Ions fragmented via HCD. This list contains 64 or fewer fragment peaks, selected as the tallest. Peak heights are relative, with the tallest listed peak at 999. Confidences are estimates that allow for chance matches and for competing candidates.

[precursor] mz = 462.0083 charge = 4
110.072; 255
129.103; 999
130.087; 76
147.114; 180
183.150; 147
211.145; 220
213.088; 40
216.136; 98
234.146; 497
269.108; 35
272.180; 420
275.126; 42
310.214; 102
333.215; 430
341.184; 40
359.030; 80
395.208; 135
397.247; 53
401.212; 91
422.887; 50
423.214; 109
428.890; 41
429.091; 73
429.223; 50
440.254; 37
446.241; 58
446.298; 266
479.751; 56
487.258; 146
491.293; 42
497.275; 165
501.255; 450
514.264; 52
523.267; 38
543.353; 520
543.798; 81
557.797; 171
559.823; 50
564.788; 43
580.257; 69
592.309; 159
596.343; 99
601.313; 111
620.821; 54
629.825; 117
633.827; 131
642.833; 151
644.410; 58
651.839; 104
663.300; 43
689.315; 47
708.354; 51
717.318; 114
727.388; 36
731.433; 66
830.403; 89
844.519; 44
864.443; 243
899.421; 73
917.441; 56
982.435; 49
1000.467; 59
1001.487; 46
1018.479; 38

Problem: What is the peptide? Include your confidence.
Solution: {"GVKPDVMHHISTPLVSK": 0.99}

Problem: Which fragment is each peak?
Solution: {"129.103": "a2", "543.353": "y5", "234.146": "y2", "501.255": "b9 2+", "333.215": "y3", "272.180": "y5 2+", "446.298": "y4", "110.072": "immonium H", "864.443": "b8", "211.145": "PL internal", "147.114": "y1", "557.797": "b10 2+", "497.275": "b5", "592.309": "b11-H2O 2+", "642.833": "b12-H2O 2+", "183.150": "PL-CO internal", "717.318": "PDVMHH internal", "601.313": "b11 2+", "651.839": "b12 2+", "310.214": "PLV internal", "596.343": "b6", "216.136": "y2-H2O", "401.212": "b11 3+", "130.087": "y1-NH3", "580.257": "PDVMH internal", "731.433": "y7", "397.247": "PLVS internal", "559.823": "y10 2+", "844.519": "y8", "491.293": "y9 2+", "275.126": "HH internal", "341.184": "KPD internal", "213.088": "PD internal", "440.254": "VKPD internal", "727.388": "b7", "269.108": "MH internal"}

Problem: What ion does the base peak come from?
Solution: Ion a2 is the peak at m/z 129.103: the first 2 residues (GV), charge 1+, minus CO.

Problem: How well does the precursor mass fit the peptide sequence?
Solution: The expected m/z is 462.0067, making the error +3.4 ppm.